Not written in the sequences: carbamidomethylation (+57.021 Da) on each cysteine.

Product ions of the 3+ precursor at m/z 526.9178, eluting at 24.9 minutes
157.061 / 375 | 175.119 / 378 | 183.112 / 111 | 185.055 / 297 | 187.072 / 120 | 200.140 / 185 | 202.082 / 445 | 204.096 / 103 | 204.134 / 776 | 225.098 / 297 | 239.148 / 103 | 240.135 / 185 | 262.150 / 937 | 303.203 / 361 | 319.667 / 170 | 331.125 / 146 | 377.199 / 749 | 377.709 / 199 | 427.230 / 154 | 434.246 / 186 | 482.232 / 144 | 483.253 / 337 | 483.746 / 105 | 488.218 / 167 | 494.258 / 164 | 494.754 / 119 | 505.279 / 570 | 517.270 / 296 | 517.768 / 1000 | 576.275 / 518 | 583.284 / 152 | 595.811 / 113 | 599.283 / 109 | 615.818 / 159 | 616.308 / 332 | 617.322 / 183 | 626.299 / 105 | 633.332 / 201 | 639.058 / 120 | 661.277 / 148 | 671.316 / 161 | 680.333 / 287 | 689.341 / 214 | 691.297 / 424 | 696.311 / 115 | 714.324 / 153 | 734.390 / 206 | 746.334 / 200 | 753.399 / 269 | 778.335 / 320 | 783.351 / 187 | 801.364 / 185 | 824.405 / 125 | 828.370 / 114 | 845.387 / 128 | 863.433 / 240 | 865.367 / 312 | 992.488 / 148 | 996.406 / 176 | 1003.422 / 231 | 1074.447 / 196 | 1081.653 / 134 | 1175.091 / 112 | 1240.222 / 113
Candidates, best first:
- SNEQKEETQAMVGK - 99%
Modifications: none
Molecular formula: C63H107N19O26S
Calculated mass: 1577.7355 Da
Share of listed intensity explained: 29%
Bond coverage: 10 of 13
Observed mass: 1577.732 Da
Annotated peaks: 204.13 is y2; 303.20 is y3; 434.25 is y4; 505.28 is y5; 633.33 is y6; 734.39 is y7; 863.43 is y8; 992.49 is y9; 689.34 is y12^2; 202.08 is b2; 331.13 is b3; 616.31 is y6-17; 488.22 is y9-17^2; 615.82 is y11-18^2; 680.33 is y12-18^2; 185.06 is b2-17
Probably co-isolated: SGISHTMSSDAQDSR [z=3] - 175.12 is y1; 262.15 is y2; 576.28 is y5; 583.28 is b6; 691.30 is y6; 714.32 is b7; 778.34 is y7; 865.37 is y8; 996.41 is y9; 1003.42 is b10

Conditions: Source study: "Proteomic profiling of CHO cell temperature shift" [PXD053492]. The biological material was derived from Cricetulus griseus. Experimental condition: strain: CHO-K1 (monoclonal antibody producing); material: cells; medium: SFM-II; treatment: 37 °C (no shift). Proteolysis: trypsin. Fragmentation: HCD; instrument: Orbitrap Eclipse.